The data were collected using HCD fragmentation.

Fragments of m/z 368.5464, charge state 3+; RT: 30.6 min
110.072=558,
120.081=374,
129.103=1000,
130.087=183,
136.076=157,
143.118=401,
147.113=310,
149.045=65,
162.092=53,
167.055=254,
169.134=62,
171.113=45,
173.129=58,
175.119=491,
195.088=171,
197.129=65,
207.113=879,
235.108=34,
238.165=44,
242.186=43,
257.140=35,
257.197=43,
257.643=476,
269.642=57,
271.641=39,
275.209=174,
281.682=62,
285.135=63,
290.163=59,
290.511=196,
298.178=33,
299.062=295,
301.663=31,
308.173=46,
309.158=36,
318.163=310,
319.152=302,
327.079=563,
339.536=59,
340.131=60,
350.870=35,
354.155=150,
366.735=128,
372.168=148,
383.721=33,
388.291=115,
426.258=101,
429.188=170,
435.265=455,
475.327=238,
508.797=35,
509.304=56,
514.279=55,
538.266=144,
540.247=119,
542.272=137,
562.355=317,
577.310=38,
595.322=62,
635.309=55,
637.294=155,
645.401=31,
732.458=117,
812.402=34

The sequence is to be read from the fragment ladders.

The neutral mass of the precursor (m/z 368.5464, 3+) is 1102.617 Da.

From the C-terminus, the y series, with water plus one proton (19.018) as its origin:
y1 147.113: +128.095 = K
y2 275.209: +128.096 = K
y3 388.291: +113.082 = L/I
y4 475.327: +87.036 = S
y5 562.355: +87.028 = S
y7 732.458: +170.103 = a gap, perhaps A + V, or G + L/I
From the last y ion to the whole peptide (MH+): 371.17 = unidentified residues

The b ladder begins at 1.007 (a proton) and is read from the N-terminus:
b2 235.108: +234.101 = a gap, perhaps A + Y, or F + S, or H + P
b3 372.168: +137.060 = H
b4 429.188: +57.020 = G
b5 542.272: +113.084 = L/I

These steps get as far as [234.101]HGLSSLKK, leaving the gaps open. Read L as L or I.

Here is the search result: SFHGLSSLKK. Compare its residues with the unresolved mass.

234.101: SF, 234.100 by calculation
Whole peptide: calculated 1102.613 Da, measured 1102.617.

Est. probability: 0.99
Assignments: 147.113 y1; 275.209 y2; 388.291 y3; 475.327 y4; 238.165 y4^2; 562.355 y5; 281.682 y5^2; 732.458 y7; 366.735 y7^2; 435.265 y8^2; 290.511 y8^3; 508.797 y9^2; 339.536 y9^3; 235.108 b2; 372.168 b3; 429.188 b4; 542.272 b5; 271.641 b5^2; 129.103 y1-18; 130.087 y1-17; 257.197 y2-18; 426.258 y8-18^2; 354.155 b3-18; 207.113 a2; 514.279 a5; 143.118 internal GL-28; 171.113 internal GL; 195.088 internal HG; 242.186 internal LK; 257.140 internal FH-28; 285.135 internal FH; 308.173 internal HGL; 110.072 immonium H; 120.081 immonium F